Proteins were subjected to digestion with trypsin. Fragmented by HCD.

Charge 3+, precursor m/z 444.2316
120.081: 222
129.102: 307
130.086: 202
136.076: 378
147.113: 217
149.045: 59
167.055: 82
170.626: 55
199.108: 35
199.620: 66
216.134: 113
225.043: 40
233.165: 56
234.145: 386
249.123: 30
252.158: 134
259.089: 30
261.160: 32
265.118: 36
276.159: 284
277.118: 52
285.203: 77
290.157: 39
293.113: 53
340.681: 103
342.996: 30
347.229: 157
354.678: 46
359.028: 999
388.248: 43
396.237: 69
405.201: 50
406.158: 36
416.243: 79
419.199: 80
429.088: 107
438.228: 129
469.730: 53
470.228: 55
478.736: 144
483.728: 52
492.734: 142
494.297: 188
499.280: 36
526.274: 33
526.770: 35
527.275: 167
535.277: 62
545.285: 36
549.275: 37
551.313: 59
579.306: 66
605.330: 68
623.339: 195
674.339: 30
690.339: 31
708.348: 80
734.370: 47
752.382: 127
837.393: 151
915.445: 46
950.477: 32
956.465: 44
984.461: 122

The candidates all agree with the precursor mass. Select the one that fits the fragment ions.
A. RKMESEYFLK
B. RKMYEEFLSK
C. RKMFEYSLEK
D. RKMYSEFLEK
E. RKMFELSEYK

B, sequence RKMYEEFLSK.

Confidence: 99%
Matched peaks:
147.113: y1
234.145: y2
347.229: y3
494.297: y4
623.339: y5
752.382: y6
915.445: y7
285.203: b2
416.243: b3
579.306: b4
290.157: b4++
708.348: b5
354.678: b5++
837.393: b6
419.199: b6++
984.461: b7
492.734: b7++
549.275: b8++
129.102: y1-H2O
130.086: y1-NH3
216.134: y2-H2O
605.330: y5-H2O
734.370: y6-H2O
199.620: b3-H2O++
690.339: b5-H2O
483.728: b7-H2O++
388.248: a3
551.313: a4
956.465: a7
438.228: p-H2O+++
233.165: internal FL-CO
249.123: internal EF-CO
261.160: internal FL
265.118: internal YE-CO
277.118: internal EF
293.113: internal YE
406.158: internal EEF
120.081: Imm-F
136.076: Imm-Y